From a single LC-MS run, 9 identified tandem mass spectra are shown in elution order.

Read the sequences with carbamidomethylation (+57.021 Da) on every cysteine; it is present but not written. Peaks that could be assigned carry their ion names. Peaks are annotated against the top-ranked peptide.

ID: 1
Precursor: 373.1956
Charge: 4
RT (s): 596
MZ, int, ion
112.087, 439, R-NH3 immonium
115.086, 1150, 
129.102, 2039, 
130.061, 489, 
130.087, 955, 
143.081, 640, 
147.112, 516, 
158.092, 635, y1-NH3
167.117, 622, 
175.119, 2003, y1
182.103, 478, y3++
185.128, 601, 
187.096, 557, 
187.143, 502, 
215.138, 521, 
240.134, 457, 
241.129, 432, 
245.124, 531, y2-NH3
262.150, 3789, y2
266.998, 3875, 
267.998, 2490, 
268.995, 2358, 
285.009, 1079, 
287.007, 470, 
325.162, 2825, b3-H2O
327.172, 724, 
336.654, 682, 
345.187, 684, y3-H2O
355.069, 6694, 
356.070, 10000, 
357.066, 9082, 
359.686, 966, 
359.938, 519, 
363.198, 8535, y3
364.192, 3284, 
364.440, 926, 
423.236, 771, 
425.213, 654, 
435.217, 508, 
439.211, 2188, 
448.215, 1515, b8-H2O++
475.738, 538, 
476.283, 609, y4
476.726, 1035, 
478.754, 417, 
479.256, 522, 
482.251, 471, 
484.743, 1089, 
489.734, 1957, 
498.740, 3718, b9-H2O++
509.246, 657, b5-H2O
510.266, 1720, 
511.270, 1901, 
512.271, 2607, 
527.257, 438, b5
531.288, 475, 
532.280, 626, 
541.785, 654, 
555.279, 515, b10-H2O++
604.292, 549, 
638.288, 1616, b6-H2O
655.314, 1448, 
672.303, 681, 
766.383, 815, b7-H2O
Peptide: EGRPSEKETLTSR
Estimated confidence: high
Monoisotopic mass: 1488.7532 Da
Bond coverage: 5 of 12
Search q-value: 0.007

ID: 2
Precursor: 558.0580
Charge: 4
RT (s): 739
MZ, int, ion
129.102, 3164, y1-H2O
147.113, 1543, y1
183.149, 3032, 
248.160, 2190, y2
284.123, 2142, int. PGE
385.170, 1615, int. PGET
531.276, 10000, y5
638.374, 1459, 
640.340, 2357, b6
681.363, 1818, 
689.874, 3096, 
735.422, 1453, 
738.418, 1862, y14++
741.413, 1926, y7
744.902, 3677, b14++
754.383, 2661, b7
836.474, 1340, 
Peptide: TGRPVENPGQRPAKPLPGETK
Estimated confidence: high
Monoisotopic mass: 2228.2026 Da
Bond coverage: 6 of 20
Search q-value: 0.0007

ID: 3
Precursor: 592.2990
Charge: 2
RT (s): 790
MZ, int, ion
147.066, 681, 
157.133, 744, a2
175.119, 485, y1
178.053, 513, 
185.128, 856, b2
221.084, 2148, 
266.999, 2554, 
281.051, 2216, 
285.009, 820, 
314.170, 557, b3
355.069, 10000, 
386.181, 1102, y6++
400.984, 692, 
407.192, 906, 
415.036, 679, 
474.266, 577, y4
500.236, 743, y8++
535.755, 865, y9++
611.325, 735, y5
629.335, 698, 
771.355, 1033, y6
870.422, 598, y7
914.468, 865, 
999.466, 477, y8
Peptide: IAEVCHVAER
Estimated confidence: very high
Monoisotopic mass: 1182.5815 Da
Bond coverage: 7 of 9
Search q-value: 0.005

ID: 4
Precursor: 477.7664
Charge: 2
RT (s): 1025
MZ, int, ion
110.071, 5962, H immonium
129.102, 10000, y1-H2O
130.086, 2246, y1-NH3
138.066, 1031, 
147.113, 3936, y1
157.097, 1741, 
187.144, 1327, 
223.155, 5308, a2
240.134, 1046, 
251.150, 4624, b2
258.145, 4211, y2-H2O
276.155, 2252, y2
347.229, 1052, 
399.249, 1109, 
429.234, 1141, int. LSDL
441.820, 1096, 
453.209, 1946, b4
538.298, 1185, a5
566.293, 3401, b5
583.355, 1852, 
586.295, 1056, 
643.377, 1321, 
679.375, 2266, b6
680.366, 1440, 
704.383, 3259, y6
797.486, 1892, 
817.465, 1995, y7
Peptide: HLSDLLEK
Estimated confidence: very high
Monoisotopic mass: 953.5182 Da
Bond coverage: 6 of 7
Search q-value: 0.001

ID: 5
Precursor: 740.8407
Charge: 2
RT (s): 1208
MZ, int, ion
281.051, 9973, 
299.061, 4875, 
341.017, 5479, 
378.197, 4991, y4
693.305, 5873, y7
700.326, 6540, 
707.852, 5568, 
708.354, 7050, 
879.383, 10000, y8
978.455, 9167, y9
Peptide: IGANM[Oxidation]VWDAESSGK
Estimated confidence: high
Monoisotopic mass: 1479.6664 Da
Bond coverage: 4 of 13
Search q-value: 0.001

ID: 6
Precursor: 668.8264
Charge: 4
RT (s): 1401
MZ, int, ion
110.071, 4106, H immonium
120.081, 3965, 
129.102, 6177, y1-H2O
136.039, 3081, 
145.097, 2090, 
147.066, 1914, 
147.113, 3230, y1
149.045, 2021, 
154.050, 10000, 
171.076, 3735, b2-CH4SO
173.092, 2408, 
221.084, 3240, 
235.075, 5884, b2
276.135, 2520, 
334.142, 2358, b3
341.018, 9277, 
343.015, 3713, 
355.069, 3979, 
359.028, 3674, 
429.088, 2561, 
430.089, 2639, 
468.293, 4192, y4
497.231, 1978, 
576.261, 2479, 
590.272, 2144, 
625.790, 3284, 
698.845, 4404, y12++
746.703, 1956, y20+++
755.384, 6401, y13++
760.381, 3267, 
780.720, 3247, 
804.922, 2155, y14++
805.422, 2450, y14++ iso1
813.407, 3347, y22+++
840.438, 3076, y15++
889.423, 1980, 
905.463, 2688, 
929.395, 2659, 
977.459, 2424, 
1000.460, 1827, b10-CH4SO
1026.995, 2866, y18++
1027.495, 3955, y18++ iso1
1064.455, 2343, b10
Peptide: SM[Oxidation]VTGKDEEAVLNEVERGEDHALK
Estimated confidence: high
Monoisotopic mass: 2671.2759 Da
Bond coverage: 10 of 23
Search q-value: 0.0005

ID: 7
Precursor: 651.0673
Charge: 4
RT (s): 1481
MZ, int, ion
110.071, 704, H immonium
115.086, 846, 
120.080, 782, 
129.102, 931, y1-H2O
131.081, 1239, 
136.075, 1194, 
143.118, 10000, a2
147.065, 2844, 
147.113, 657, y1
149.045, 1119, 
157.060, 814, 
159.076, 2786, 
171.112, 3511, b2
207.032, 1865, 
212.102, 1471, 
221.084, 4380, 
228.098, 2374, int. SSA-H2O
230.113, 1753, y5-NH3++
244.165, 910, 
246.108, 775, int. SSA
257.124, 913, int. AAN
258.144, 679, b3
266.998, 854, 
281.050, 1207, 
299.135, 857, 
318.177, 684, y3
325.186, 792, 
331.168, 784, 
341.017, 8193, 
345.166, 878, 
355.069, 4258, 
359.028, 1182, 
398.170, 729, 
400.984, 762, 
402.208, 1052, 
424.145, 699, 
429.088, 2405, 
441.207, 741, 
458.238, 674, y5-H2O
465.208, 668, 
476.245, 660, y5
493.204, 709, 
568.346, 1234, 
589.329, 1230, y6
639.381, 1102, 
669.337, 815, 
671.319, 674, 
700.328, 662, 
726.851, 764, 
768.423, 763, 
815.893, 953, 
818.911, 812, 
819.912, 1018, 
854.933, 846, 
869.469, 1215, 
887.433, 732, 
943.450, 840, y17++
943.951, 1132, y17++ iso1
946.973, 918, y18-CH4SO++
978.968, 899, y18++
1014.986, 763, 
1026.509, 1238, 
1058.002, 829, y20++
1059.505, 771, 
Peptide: GLSSAASAANAAIDHM[Oxidation]RDWALGTNGK
Estimated confidence: high
Monoisotopic mass: 2600.2401 Da
Bond coverage: 9 of 25
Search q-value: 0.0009

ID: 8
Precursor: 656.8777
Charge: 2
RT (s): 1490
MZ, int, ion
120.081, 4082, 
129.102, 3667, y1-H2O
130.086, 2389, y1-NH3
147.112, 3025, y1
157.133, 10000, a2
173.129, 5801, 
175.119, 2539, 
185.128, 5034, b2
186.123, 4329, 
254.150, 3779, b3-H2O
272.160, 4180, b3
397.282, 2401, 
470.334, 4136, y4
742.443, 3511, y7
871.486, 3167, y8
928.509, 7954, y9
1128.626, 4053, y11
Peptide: AISLGEGNTPLIK
Estimated confidence: very high
Monoisotopic mass: 1311.7398 Da
Bond coverage: 7 of 12
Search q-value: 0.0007

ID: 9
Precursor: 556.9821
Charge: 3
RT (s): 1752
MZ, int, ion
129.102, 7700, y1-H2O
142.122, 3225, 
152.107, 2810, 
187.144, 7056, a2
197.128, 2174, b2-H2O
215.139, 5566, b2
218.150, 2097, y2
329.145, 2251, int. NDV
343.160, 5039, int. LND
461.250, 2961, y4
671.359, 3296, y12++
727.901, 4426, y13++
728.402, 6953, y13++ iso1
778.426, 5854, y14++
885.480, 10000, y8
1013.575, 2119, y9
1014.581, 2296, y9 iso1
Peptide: LTLNDVKPVLDGWAK
Estimated confidence: very high
Monoisotopic mass: 1667.9247 Da
Bond coverage: 7 of 14
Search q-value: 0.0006

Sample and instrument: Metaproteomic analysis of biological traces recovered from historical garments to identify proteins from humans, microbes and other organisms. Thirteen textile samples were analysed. Sample details: material: biological traces on historical clothing; extract: SDS-PAGE single band, trypsin digest. The peptides result from digestion with trypsin. MS used: Orbitrap Astral.